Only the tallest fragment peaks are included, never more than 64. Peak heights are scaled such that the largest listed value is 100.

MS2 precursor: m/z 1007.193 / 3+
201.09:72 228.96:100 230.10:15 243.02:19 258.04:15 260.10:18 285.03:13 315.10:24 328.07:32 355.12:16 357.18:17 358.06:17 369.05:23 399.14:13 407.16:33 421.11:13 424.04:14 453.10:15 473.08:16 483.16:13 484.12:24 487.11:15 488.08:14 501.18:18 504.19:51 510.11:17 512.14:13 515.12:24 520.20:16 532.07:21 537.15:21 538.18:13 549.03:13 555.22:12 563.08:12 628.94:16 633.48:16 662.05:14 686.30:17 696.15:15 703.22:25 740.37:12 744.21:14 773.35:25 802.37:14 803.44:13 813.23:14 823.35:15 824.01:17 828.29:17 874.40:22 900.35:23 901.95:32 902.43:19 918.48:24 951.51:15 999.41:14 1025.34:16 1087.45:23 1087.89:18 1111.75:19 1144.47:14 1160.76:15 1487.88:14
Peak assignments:
260.10	y2 +LK
407.16	y3 +F
520.20	y4 +L
633.48	y5 +L
803.44	y7 +GI
918.48	y8 +D
1487.88	y13
744.21	y13²⁺
802.37	y14²⁺ +D
901.95	y16²⁺ +QA
951.51	y17²⁺ +V
228.96	b2 +DI
328.07	b3 +V
828.29	b7
201.09	a2
First choice: DIVENQEQYVQADEAQIKDGILLFLK (confidence 0.99)
Mods: none | Molecular formula: C135H215N33O45 | Matched intensity: 33% | Backbone bonds with an ion: 13 of 25 | Organism: Trichodesmium erythraeum | Stretches of unproven order: D1-I2, E4-E7, Q8-Y9, Q11-A12, E14-K18, G20-I21, L25-K26

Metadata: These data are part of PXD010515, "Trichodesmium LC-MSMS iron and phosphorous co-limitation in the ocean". The sample was prepared from Trichodesmium erythraeum IMS101. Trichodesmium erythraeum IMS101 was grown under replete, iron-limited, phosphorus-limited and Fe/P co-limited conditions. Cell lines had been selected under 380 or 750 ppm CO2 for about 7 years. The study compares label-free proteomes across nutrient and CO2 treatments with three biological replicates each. Experimental condition: strain: IMS101. The sample was digested using trypsin. Recorded on Orbitrap Fusion. Fragment masses are of low resolution, good to about 0.5 m/z.